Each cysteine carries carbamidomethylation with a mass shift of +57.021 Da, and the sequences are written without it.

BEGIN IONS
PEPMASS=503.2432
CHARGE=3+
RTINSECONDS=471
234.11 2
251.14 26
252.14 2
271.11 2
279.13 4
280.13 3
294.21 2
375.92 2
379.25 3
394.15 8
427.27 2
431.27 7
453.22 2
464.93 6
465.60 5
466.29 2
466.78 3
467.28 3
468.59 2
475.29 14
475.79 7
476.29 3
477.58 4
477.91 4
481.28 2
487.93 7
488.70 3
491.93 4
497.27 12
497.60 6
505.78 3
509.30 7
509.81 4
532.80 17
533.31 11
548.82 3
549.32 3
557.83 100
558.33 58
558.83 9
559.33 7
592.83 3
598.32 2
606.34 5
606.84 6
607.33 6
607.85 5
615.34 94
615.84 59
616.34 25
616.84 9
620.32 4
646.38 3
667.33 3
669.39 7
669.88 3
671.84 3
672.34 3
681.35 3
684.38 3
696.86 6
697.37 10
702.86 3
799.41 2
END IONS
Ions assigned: 294.21 [y2], 431.27 [y3], 646.38 [y5], 557.83 [y9++], 615.34 [y10++], 279.13 [b2], 394.15 [b3], 475.29 [b8++], 251.14 [a2], 497.27 [precursor-H2O+++]
Shortlist:
#1 DYDPNEKSKHKF | 99%
Mods: none
Elemental formula: C67H98N18O22
Precursor error: -1.7 ppm
Intensity explained: 42%
Bond coverage: 6 of 11
Order not shown by the fragments: D1-Y2, P4-K7, K11-F12

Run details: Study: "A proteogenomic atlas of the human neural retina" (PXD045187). Sampled organism(s): Homo sapiens. Conditions of this sample: material: neural retina; clinical group: healthy (no visual impairment). Protein cleavage by chymotrypsin. The instrument was timsTOF Pro 2. MS2 resolution: low (0.5 m/z tolerance).